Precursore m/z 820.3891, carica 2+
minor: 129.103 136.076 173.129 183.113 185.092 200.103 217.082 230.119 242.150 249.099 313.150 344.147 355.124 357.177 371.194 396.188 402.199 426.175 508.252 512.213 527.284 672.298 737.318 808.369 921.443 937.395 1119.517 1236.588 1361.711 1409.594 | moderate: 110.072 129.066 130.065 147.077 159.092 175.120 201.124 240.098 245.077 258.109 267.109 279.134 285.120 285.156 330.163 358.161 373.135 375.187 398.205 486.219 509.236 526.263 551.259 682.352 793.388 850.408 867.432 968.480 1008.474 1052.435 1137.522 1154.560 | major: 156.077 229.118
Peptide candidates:
1) LDEQWTGQGVQLEH (confidence 99%)
Modifications: none
Molecular formula: C71H106N20O25
Calculated monoisotopic mass: 1638.7638 Da
Bond coverage: 10 of 13
Observed mass: 1638.764 Da
Fragment annotation:
156.08  y1
285.12  y2
398.21  y3
526.26  y4
682.35  y6
867.43  y8
968.48  y9
1154.56  y10
229.12  b2
358.16  b3
486.22  b4
672.30  b5
267.11  y2-18
508.25  y4-18
509.24  y4-17
793.39  y7-17
850.41  y8-17
201.12  a2
330.16  a3
217.08  internal-DE-28
240.10  internal-EQ-18
242.15  internal-QL
245.08  internal-DE
258.11  internal-EQ
285.16  internal-QGV
355.12  internal-DEQ-18
371.19  internal-QLE
373.14  internal-DEQ
110.07  imm(H)
159.09  imm(W)
230.12  b2 13C

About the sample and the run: The study's record names Spodoptera frugiperda and Trichoplusia ni. Experimental condition: strain: Sf21; material: cells; extract: tryptic peptides, high pH reversed-phase prefractionated; method: MaxQuant Andromeda peak list, HCD FTMS. enzyme=trypsin. Multiply charged fragments may be listed at their singly charged m/z, since the data were charge-deconvoluted.